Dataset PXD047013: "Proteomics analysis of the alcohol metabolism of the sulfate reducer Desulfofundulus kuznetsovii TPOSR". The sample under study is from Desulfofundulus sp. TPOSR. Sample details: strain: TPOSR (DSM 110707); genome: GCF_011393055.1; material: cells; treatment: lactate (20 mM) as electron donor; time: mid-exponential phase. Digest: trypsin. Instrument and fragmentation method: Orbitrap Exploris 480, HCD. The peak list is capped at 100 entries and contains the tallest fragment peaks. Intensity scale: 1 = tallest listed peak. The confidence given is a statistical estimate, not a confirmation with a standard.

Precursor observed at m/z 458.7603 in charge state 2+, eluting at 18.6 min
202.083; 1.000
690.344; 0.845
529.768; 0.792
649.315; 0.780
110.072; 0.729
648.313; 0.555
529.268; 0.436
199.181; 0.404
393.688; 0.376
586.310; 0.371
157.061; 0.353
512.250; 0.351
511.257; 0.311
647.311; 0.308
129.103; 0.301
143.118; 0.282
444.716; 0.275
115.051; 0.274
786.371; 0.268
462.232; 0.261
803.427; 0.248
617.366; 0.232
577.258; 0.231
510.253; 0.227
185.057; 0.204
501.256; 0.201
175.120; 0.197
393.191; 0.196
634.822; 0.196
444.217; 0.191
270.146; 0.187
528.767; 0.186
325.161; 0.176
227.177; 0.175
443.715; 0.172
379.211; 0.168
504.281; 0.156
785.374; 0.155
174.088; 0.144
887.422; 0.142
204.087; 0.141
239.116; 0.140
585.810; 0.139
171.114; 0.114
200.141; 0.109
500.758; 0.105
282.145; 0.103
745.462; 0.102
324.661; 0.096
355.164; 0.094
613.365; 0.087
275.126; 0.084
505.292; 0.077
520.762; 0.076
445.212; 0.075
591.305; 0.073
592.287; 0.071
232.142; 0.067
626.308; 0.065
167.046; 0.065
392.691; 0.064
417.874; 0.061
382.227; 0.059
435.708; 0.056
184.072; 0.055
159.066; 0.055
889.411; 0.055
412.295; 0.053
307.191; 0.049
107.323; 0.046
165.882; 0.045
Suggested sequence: ILLDTGER
Confidence: firm
Alternative assignments: -
Mods: none
Chemical formula: C39H69N11O14
Monoisotopic mass: 915.5025 Da
Precursor error: +3.8 ppm
Intensity explained: 17%
Protein match: 7,8-dihydropterin-6-yl-methyl-4-(Beta-D-ribofuranosyl)aminobenzene 5'-phosphate synthase (SAMN02745219_02672, A0A1M6JQZ3)
Protein positions: 35-42
Precursor neutral mass: 915.506 Da
Stretches of unproven order: T5-G6
Ions assigned:
  175.120 y1+
  462.232 y4+
  577.258 y5+
  690.344 y6+
  803.427 y7+
  227.177 b2+
  613.365 b6+
  444.217 y4-H2O+
  445.212 y4-NH3+
  199.181 a2+